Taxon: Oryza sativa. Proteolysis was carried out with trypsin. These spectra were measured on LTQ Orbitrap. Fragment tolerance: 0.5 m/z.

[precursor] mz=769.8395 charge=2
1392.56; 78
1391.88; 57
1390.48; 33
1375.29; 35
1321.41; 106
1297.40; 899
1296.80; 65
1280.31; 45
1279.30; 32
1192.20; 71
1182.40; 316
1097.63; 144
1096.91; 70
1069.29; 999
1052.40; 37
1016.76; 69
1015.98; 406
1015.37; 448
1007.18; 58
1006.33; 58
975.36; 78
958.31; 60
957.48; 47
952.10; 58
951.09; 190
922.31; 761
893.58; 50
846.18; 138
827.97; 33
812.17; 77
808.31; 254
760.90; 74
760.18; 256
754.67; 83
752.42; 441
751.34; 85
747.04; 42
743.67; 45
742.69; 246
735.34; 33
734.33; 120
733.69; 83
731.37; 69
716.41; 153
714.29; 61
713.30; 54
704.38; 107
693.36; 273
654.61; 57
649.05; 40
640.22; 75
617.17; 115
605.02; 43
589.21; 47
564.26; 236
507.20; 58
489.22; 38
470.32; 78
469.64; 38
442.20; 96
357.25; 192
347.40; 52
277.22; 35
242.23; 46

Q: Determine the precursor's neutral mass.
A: 1537.664 Da, where the mass equals 2 times (m/z − 1.00728).

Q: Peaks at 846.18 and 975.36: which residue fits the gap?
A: Here the gap is 129.18, a match for glutamate (E) with its residue mass of 129.04.

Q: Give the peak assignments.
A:
y4 507.20
y5 +G 564.26
y6 +E 693.36
y7 +D 808.31
y8 +N 922.31
y9 +F 1069.29
y10 +L 1182.40
y11 +D 1297.40
b2 +LQ 242.23
b3 +D 357.25
b4 +L 470.32
b5 +F 617.17
b6 +N 731.37
b7 +D 846.18
b8 +E 975.36
b10 +GC[Carbamidomethyl] 1192.20
b11 +E 1321.41
b12 +A 1392.56
y4-H2O 489.22
y9-NH3 1052.40
y11-H2O 1279.30
y11-NH3 1280.31
y12-H2O++ 704.38
b6-NH3 714.29
b8-H2O 957.48
b8-NH3 958.31
b9-NH3 1015.37
a4 442.20
a5 589.21
prec-H2O++ 760.90

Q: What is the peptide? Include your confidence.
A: LQDLFNDEGC[Carbamidomethyl]EAK (prob. 99%)